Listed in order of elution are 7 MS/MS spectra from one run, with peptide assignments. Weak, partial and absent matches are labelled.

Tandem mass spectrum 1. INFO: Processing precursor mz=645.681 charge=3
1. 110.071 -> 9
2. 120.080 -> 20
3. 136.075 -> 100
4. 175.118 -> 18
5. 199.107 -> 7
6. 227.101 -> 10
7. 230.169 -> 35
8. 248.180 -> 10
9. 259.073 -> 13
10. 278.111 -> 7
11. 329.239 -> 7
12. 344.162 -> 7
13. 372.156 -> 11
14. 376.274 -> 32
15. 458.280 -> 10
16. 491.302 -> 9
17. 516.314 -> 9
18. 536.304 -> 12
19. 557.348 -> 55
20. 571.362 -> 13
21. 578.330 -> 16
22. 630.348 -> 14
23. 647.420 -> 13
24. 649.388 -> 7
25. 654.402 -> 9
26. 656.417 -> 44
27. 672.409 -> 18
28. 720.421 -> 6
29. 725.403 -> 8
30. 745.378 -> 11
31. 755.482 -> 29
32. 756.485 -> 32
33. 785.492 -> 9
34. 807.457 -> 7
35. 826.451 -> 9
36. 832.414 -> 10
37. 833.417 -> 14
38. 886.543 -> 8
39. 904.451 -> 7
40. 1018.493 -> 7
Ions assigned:
y1 +R 175.118
y4 +ELV 516.314
y5 +N 630.348
y6 +N[+0.9840] 745.378
y7 +S 832.414
b1 +[+229.1629]-V 329.239
b3 +LD 557.348
b4 +V 656.417
b5 +V 755.482
int YN 278.111
imm(Y) 136.075
tag ion 230.169
ID: [+229.1629]-VLDVVYNASN[+0.9840]NELVR (prob. 90%); else [+229.1629]-VLDVVYNASNN[+0.9840]ELVR (prob. 5%)
The site of the modification is ambiguous.
Modifications: a TMT 6/10/11-plex tag on the N-terminus and deamidation on N10 | Share of listed intensity explained: 50% | Bond coverage: 9 of 14 | From protein: Small ribosomal subunit protein eS8z (RPS8A, Q93VG5) | Observed mass: 1934.021 Da

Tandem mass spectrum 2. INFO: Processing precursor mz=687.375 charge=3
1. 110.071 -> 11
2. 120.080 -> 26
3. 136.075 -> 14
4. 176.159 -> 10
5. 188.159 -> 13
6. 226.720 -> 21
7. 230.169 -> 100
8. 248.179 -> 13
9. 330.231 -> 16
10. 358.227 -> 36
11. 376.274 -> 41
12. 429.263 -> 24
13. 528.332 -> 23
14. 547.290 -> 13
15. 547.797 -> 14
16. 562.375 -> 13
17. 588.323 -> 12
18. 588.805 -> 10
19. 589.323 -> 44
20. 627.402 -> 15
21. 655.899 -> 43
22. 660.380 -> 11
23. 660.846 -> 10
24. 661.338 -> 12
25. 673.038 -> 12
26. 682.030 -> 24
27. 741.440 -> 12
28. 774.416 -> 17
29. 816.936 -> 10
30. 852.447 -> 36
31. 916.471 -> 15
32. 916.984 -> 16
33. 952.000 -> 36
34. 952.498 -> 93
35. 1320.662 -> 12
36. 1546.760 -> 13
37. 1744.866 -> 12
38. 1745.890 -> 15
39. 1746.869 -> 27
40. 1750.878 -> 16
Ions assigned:
y1 +K[+229.1629] 376.274
y3 +SV 562.375
b1 +[+229.1629]-Q 358.227
b2 +A 429.263
b3 +V 528.332
b4 +V 627.402
b5 +N 741.440
a1 330.231
imm(F) 120.080
tag ion 230.169
ID: [+229.1629]-QAVVNPENTFFSVK[+229.1629] with a sodium ion in place of a proton (+21.982 Da); the site is not settled (prob. 90%)
Observed mass: 2059.103 Da

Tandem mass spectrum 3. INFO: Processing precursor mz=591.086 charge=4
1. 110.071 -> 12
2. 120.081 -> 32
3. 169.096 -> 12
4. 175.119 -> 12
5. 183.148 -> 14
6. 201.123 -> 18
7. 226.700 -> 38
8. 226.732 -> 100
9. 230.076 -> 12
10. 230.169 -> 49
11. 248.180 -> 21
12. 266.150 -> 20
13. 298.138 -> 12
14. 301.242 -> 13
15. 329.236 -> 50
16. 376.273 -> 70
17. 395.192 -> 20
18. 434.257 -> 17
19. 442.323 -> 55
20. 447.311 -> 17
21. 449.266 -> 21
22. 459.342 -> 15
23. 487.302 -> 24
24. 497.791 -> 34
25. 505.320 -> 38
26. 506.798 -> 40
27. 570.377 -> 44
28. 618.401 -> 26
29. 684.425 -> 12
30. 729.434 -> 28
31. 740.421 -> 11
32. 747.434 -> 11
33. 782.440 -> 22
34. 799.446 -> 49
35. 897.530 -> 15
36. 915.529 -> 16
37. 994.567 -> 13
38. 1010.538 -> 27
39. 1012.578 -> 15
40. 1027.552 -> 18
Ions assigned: no assignments
ID: no peptide assigned
Observed mass: 2360.315 Da

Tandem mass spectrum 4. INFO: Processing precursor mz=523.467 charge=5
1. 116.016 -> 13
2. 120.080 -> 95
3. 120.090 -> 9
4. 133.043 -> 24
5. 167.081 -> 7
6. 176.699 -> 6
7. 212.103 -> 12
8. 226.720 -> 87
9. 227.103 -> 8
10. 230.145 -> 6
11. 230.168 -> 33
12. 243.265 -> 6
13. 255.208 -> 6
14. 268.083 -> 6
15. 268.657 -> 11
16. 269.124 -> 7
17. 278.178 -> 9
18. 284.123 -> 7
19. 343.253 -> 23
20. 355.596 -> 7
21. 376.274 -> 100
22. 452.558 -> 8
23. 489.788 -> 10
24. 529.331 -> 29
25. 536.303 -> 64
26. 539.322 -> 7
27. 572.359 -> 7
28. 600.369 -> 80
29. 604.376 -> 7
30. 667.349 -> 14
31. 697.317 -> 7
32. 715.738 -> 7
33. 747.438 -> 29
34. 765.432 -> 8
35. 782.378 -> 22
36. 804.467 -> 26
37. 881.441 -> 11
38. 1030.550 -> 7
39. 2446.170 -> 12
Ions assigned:
y1 +K[+229.1629] 376.274
y2 +C[+57.0215] 536.303
y2(2+) 268.657
y3 +M 667.349
y4 +D 782.378
y5 +V 881.441
b1 +[+229.1629]-I 343.253
b2 +W 529.331
b3 +A 600.369
b4 +F 747.438
b5 +G 804.467
b7 +PE 1030.550
int PN 212.103
int PE 227.103
int GPN 269.124
int GPE 284.123
imm(F) 120.080
imm(C(cam)) 133.043
tag ion 230.168
ID: [+229.1629]-IWAFGPETTGPNMVVDMC[+57.0215]K[+229.1629] via the M+2 peak (prob. 98%)
Modifications: a TMT 6/10/11-plex tag on the N-terminus, carbamidomethylation on C18 and a TMT 6/10/11-plex tag on K19 | Share of listed intensity explained: 72% | Bond coverage: 11 of 18 | From protein: Elongation factor 2 (LOS1, Q9ASR1) | Observed mass: 2612.299 Da (M+2 peak)

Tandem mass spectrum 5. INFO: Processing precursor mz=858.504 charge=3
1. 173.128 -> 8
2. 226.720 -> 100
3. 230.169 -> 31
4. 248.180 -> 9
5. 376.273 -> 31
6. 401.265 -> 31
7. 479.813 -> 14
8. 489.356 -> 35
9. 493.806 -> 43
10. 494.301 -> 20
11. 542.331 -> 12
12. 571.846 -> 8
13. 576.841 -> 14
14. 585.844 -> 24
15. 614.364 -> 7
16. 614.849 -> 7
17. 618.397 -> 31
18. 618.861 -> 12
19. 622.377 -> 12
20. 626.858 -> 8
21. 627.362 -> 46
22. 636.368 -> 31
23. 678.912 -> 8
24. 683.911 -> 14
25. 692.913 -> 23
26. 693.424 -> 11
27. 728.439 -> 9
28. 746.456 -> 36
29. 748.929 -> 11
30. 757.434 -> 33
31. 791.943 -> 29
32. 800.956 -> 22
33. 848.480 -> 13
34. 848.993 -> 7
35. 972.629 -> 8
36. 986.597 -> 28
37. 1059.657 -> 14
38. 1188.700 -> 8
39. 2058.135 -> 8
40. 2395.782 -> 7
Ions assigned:
y1 +K[+229.1629] 376.273
y2 +L 489.356
y3 +E 618.397
y4 +Q 746.456
y6 +IL 972.629
y7 +S 1059.657
y8 +E 1188.700
b3(2+) +[+229.1629]-K[+229.1629]VD 401.265
b5 +AN 986.597
b5(2+) 493.806
b6(2+) +P 542.331
b7(2+) +S 585.844
b8(2+) +T 636.368
b9(2+) +L 692.913
b10(2+) +E 757.434
b11(2+) +S 800.956
y4-18 728.439
b7-18(2+) 576.841
b8-18(2+) 627.362
b9-18(2+) 683.911
b10-17(2+) 748.929
b11-18(2+) 791.943
b12-18(2+) 848.480
b12-17(2+) 848.993
tag ion 230.169
b5(2+) M+1 494.301
b9(2+) M+1 693.424
ID: [+229.1629]-K[+229.1629]VDANPSTLESILQELK[+229.1629] via the M+1 peak (prob. 99%)
Modifications: a TMT 6/10/11-plex tag on the N-terminus, a TMT 6/10/11-plex tag on K1 and a TMT 6/10/11-plex tag on K17 | Share of listed intensity explained: 75% | Bond coverage: 12 of 16 | From protein: Thioredoxin-like protein Clot (AXX17_At5g40770, A0A178UN17) | Observed mass: 2572.490 Da (M+1 peak)

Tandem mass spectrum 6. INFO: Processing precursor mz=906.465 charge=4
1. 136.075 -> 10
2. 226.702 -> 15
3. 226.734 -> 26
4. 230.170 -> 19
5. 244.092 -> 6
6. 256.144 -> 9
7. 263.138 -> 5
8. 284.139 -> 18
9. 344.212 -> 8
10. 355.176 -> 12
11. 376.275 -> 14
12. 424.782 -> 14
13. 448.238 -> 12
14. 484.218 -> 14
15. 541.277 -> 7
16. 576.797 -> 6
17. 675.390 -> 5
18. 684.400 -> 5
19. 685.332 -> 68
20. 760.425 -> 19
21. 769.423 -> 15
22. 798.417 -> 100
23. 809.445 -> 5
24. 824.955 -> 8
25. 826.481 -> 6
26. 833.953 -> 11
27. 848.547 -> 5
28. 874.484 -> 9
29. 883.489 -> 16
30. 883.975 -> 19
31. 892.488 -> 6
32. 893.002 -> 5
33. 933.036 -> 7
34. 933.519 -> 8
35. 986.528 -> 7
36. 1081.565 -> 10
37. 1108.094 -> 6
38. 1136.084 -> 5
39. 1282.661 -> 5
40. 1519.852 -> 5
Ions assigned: no assignments
ID: not identified
Observed mass: 3621.831 Da

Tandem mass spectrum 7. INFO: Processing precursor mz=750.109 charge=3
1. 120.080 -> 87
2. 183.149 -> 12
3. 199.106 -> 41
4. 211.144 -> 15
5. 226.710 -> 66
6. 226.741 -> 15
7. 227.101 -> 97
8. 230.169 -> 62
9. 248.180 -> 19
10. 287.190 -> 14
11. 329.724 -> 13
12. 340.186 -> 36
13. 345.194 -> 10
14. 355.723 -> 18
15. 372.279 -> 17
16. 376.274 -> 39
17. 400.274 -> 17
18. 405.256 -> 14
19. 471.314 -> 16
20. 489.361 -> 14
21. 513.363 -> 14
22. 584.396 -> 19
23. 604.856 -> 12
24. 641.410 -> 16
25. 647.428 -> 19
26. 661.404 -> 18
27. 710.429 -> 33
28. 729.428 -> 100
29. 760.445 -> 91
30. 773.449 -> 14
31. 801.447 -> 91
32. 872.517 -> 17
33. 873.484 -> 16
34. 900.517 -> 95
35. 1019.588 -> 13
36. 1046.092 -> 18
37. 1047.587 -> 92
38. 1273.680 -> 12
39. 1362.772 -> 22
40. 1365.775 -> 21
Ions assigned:
y1 +K[+229.1629] 376.274
y2 +L 489.361
y4 +SA 647.428
y9(2+) 604.856
y10(2+) +L 661.404
y12(2+) +PT 760.445
b1 +[+229.1629]-G 287.190
b2 +L 400.274
b3 +L 513.363
b5 +TD 729.428
a2 372.279
tag ion 230.169
ID: [+229.1629]-GLLTDPTLPLLTDSALK[+229.1629] and a sodium ion in place of a proton (+21.982 Da), position not fixed by the fragments (prob. 90%)
Observed mass: 2247.305 Da

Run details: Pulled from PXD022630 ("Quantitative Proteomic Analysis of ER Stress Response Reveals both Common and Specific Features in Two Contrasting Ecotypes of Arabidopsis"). The sample material stems from Arabidopsis thaliana. The sample: material: whole seedlings. Protease for the digest: trypsin. MS/MS on Q Exactive, fragmentation by HCD.